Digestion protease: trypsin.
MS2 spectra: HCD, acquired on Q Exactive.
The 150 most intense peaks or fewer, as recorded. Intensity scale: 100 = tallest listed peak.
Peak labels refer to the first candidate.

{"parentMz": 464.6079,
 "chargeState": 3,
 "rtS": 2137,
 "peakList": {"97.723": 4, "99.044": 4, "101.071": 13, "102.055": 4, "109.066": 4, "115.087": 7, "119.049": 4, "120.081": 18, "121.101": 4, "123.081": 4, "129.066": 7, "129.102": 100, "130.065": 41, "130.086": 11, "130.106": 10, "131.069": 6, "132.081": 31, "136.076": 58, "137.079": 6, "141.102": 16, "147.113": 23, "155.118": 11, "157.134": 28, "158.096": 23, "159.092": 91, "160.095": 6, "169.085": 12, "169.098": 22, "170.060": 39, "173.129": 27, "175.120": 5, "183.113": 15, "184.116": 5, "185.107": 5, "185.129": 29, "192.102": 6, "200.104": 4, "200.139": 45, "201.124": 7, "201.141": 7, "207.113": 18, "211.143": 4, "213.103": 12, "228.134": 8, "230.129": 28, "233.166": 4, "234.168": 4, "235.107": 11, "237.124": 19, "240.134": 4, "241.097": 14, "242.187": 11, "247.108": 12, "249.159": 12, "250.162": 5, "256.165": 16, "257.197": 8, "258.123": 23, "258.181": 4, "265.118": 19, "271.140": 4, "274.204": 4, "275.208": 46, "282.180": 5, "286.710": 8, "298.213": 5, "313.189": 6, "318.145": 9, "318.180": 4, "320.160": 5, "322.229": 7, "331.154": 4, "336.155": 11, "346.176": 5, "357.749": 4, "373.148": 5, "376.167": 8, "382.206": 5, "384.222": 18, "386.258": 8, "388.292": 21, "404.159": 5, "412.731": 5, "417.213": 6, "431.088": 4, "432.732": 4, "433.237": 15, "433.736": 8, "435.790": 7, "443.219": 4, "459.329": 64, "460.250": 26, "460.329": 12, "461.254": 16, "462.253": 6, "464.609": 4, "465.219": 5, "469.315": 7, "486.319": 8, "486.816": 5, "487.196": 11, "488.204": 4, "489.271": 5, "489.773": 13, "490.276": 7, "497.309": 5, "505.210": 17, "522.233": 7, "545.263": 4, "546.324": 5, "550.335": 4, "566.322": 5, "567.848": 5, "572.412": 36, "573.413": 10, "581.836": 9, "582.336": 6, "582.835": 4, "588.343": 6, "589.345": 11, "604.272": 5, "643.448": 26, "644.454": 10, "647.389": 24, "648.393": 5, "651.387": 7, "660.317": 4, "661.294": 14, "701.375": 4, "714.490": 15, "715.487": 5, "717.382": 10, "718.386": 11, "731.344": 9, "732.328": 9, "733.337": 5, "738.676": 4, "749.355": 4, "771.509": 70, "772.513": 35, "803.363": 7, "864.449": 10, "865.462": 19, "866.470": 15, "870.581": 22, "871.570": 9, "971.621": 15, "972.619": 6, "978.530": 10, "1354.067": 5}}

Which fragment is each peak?
  129.102 y1-H2O
  130.086 y1-NH3
  130.106 y1-H2O iso1
  136.076 Imm-Y
  137.079 Imm-Y iso1
  147.113 y1
  159.092 Imm-W
  160.095 Imm-W iso1
  200.104 int. GAA
  228.134 int. VGA
  230.129 a2
  256.165 int. AAI
  257.197 y2-H2O
  258.123 b2
  258.181 y2-NH3
  275.208 y2
  286.710 y5 2+
  298.213 int. IAI
  313.189 int. GAAI
  318.145 int. AYT-H2O
  322.229 y6 2+
  336.155 int. AYT
  357.749 y7 2+
  386.258 y8 2+
  388.292 y3
  435.790 y9 2+
  459.329 y4
  460.329 y4 iso1
  464.609 prec 3+
  486.319 y10 2+
  522.233 b4
  567.848 y11 2+
  572.412 y5
  573.413 y5 iso1
  643.448 y6
  644.454 y6 iso1
  660.317 b6-H2O
  714.490 y7
  715.487 y7 iso1
  731.344 b7-H2O
  749.355 b7
  771.509 y8
  772.513 y8 iso1
  870.581 y9
  971.621 y10
  972.619 y10 iso1

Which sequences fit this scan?
WAYTVGAAIAIKK
Certainty: 99%